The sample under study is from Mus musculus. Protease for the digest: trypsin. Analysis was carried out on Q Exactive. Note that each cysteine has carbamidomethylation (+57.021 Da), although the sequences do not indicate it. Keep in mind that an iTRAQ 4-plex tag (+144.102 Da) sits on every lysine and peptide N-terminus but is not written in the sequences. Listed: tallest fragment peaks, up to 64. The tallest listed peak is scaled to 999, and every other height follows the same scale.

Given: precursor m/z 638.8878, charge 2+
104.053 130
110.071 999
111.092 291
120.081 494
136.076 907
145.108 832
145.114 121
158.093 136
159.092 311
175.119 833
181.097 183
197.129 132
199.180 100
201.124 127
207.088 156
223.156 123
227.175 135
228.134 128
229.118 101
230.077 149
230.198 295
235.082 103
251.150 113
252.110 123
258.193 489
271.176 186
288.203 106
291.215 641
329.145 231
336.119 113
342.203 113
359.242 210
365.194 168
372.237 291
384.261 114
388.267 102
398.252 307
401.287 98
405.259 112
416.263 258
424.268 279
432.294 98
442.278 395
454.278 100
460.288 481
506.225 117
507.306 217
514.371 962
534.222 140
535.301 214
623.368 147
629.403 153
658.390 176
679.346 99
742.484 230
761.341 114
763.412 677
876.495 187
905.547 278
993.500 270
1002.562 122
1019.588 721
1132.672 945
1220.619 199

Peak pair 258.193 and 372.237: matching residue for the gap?
Delta = 114.044; match: asparagine (N) (residue mass 114.043).

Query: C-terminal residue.
Residue: arginine (R).

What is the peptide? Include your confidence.
1) LNYLDILLR: 0.99

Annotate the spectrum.
514.371 y4; 136.076 Imm-Y; 175.119 y1; 145.108 whole tag; 1019.588 y8; 763.412 b5; 258.193 b1; 230.198 a1; 372.237 b2; 905.547 y7; 742.484 y6; 507.306 a3; 535.301 b3; 876.495 b6; 271.176 y2-NH3; 629.403 y5; 158.093 y1-NH3; 227.175 int IL; 201.124 int LD-CO; 1002.562 y8-NH3; 506.225 int NYLD; 384.261 y3-NH3; 342.203 int LDI; 288.203 y2; 229.118 int LD; 199.180 int IL-CO; 401.287 y3